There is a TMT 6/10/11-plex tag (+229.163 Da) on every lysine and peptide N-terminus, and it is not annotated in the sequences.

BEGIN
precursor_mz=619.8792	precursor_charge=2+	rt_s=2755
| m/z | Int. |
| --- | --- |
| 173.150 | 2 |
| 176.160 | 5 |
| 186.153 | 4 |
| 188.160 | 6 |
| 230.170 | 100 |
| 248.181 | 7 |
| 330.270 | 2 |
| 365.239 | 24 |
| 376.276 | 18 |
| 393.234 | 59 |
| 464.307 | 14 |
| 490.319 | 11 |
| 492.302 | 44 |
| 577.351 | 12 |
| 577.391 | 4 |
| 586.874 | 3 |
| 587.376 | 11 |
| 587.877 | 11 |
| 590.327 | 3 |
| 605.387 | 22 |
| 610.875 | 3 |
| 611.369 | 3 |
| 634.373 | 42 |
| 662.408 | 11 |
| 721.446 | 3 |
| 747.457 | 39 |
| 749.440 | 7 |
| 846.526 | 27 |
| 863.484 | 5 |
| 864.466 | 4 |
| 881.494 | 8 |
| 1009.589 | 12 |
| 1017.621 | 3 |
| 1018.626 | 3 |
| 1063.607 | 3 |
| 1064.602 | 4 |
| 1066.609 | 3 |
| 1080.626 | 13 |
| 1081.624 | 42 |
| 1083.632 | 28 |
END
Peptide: YVLGSNK - 99%
Theoretical neutral mass: 1237.7436 Da; Error: +0.2 ppm; Share of listed intensity explained: 73%; Backbone bonds with an ion: 6 of 6; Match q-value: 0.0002; From protein: Mitochondrial 2-oxoglutarate/malate carrier protein (Dmel\CG1907, Q9VAJ9); Species: Drosophila melanogaster; Observed mass: 1237.744 Da; Stretches of unproven order: none
Ions assigned: 230.170 tag ion | 393.234 b1 | 492.302 b2 | 634.373 y4 | 747.457 y5 | 846.526 y6 | 365.239 a1 | 605.387 b3 | 376.276 y1 | 464.307 a2 | 577.351 y3 | 490.319 y2 | 662.408 b4 | 587.376 b3-18 | 749.440 b5 | 863.484 b6 | 577.391 a3 | 721.446 a5 | 610.875 p-18(2+) | 611.369 p-17(2+)

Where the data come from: Sample source (organism): Drosophila melanogaster. Recorded for this sample: run type: fraction series; strain: w1118; material: thorax (skeletal muscle), male; mixed conditions: age 1 week and 8 weeks; fraction: 8. Peptides were generated by digestion with trypsin. MS instrument: Orbitrap Fusion | fragmentation: HCD.